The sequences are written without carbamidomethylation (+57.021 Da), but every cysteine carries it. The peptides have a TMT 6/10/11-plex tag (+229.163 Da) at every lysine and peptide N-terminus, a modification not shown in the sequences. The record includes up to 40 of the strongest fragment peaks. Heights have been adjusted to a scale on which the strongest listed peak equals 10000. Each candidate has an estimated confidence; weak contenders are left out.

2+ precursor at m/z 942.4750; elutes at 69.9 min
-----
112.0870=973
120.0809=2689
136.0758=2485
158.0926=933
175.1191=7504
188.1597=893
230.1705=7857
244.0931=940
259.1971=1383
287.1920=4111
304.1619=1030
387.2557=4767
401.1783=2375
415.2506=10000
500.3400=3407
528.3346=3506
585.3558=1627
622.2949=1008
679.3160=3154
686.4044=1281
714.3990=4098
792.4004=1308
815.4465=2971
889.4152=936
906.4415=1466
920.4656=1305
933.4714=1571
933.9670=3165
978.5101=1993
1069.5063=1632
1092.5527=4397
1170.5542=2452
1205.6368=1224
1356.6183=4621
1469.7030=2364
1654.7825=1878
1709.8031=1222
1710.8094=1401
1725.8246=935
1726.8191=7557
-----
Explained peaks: {"175.1191": "y1 +R", "304.1619": "y2 +E", "622.2949": "y5 +GFN", "679.3160": "y6 +G", "792.4004": "y7 +I", "906.4415": "y8 +N", "1069.5063": "y9 +Y", "1170.5542": "y10 +T", "1356.6183": "y12 +GE", "1469.7030": "y13 +I", "287.1920": "b1 +G", "415.2506": "b2 +Q", "528.3346": "b3 +I", "585.3558": "b4 +G", "714.3990": "b5 +E", "815.4465": "b6 +T", "978.5101": "b7 +Y", "1092.5527": "b8 +N", "1205.6368": "b9 +I", "158.0926": "y1-17", "401.1783": "y3-17", "889.4152": "y8-17", "259.1971": "a1", "387.2557": "a2", "500.3400": "a3", "686.4044": "a5", "933.4714": "prec-18(2+)", "933.9670": "prec-17(2+)", "244.0931": "int(NE)", "112.0870": "imm(R-17)", "120.0809": "imm(F)", "136.0758": "imm(Y)", "230.1705": "intact tag"}
Peptide matches: {"GQIGETYNIGGFNER": "very strong, 99%"}
Molecular formula: C79[13C]4H127N22[15N]O27
Theoretical neutral mass: 1882.9376 Da
Error: -1.2 ppm
Matched intensity: 86%
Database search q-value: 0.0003
Protein: dTDP-glucose 4,6-dehydratase (Synpcc7942_2100, Q31LD9)
Residues: 242-256
Precursor neutral mass: 1882.935 Da
Order not fixed by the main ion series: G11-N13

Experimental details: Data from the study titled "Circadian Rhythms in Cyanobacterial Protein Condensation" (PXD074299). Material from Synechococcus elongatus PCC 7942 = FACHB-805 was analysed. Sample conditions: strain: PCC 7942; time: dawn; extract: insoluble pellet fraction. For digestion, trypsin was used. MS2 spectra: HCD, acquired on Orbitrap Fusion Lumos.